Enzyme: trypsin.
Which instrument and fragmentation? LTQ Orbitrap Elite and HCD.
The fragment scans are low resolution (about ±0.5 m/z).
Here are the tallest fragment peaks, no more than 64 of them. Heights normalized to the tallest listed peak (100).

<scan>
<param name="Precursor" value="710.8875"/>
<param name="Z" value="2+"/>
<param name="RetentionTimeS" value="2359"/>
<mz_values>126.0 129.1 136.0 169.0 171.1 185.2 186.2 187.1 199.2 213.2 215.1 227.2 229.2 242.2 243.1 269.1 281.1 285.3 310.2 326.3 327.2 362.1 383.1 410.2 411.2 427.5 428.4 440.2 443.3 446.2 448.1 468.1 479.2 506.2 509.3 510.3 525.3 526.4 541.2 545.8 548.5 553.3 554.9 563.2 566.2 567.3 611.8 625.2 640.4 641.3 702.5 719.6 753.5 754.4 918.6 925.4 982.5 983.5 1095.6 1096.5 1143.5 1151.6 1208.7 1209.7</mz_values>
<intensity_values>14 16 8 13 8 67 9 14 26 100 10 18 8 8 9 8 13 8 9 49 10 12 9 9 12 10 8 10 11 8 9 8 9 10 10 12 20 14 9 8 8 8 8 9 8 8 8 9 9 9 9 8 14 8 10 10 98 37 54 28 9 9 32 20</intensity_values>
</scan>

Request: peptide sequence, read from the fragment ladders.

Precursor m/z = 710.8875, charge = 2+, neutral mass = 1419.760 Da.

y series, C-terminal residue first, counted from water plus a proton (19.018):
y? 362.1: +343.1 = unidentified residues
y? 525.3: +163.2 = Y
y? 640.4: +115.1 = D
y? 753.5: +113.1 = L/I
y? 925.4: +171.9 = a gap (could be A + T, or D + G, in either order)
y? 982.5: +57.1 = G
y? 1095.6: +113.1 = L/I
y? 1208.7: +113.1 = L/I
The gap from the last y ion to the whole peptide (MH+) is 212.1, which corresponds to a gap (could be D + P, or L/I + V, in either order)

b series, reading in from the N-terminus, initial value a proton (1.007):
b2 213.2: +212.2 = a gap (could be D + P, or L/I + V, in either order)
b3 326.3: +113.1 = L/I
b? 553.3: +227.0 = a gap (could be A + R, or K/Q + V, or L/I + N, in either order)

b 553.3 plus y 925.4 differs from the neutral mass plus two protons by 56.9 = G
b 553.3 plus y 753.5 differs from the neutral mass plus two protons by 115.0 = D

Together the steps give (212.2 Da)LLGGDLDY(343.1 Da), with each open stretch written as its mass. Mass does not tell L from I, so L stands for either.

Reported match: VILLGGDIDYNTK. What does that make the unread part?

212.2 Da is VI, whose residues add up to 212.152.
343.1 Da is NTK, whose residues add up to 343.186.
Whole peptide: calculated 1419.761 Da, measured 1419.760.

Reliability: 99%
Identified fragments:
213.2 b2
982.5 y9
185.2 a2
1095.6 y10
326.3 b3
983.5 y9 13C
1208.7 y11
1096.5 y10 13C
1209.7 y11 13C
525.3 y4
129.1 y1-H2O
753.5 y6
362.1 y3
925.4 y8
640.4 y5
548.5 y10++
136.0 immonium Y
754.4 y6 13C
553.3 b6